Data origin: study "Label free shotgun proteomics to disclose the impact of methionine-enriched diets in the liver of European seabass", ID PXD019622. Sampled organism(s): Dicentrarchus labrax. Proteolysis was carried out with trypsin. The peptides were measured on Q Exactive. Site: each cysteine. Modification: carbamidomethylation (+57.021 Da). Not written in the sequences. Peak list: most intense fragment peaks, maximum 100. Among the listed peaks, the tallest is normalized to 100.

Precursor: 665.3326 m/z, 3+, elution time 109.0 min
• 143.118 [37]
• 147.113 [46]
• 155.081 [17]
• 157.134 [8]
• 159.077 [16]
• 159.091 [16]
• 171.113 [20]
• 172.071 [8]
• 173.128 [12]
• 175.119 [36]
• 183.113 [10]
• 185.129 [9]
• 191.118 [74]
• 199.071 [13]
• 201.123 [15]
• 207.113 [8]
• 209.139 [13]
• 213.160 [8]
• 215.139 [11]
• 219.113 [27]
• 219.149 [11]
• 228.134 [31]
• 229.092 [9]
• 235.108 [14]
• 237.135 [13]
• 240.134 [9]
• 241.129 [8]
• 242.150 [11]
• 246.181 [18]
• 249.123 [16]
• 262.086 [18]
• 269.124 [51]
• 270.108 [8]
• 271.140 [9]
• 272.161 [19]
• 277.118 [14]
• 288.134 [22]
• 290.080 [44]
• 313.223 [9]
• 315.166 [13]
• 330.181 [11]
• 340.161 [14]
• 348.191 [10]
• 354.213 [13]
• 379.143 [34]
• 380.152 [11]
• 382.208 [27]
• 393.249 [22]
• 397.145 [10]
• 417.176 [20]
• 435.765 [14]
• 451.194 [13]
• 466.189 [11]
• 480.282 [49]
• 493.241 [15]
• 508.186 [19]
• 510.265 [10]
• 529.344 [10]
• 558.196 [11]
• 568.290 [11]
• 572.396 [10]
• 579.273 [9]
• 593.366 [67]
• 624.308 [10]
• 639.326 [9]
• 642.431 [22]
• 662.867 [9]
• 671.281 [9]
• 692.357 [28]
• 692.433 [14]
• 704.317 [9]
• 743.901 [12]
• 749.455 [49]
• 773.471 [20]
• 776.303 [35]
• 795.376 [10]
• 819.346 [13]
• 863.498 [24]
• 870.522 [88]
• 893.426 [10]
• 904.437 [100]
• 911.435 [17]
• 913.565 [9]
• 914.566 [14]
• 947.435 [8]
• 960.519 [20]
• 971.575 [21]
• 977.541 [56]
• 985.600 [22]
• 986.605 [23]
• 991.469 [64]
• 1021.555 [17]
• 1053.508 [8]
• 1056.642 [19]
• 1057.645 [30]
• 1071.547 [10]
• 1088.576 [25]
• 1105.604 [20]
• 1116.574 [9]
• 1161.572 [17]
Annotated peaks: 147.113 = y1, 246.181 = y2, 393.249 = y3, 480.282 = y4, 593.366 = y5, 692.433 = y6, 749.455 = y7, 863.498 = y8, 977.541 = y9, 1105.604 = y10, 743.901 = y14²⁺, 219.113 = b2, 379.143 = b3, 508.186 = b4, 776.303 = b7, 960.519 = y9-NH3, 1088.576 = y10-NH3, 191.118 = a2, 269.124 = int PGN, 271.140 = int NGV, 330.181 = int LSF-H2O, 348.191 = int LSF, 382.208 = int PGNI, 510.265 = int PGNIQ, 624.308 = int PGNIQN
Best candidate: AFCEPGNIQNNGVLSFVK
Reliability: secure
PTMs: only the fixed ones; Calculated mass: 1992.9727 Da; Mass error: +1.6 ppm; Bond coverage: 14 of 17; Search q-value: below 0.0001; From protein: Tyrosine--tRNA ligase (yars1, A0A8C4F954); Protein's organism: Dicentrarchus labrax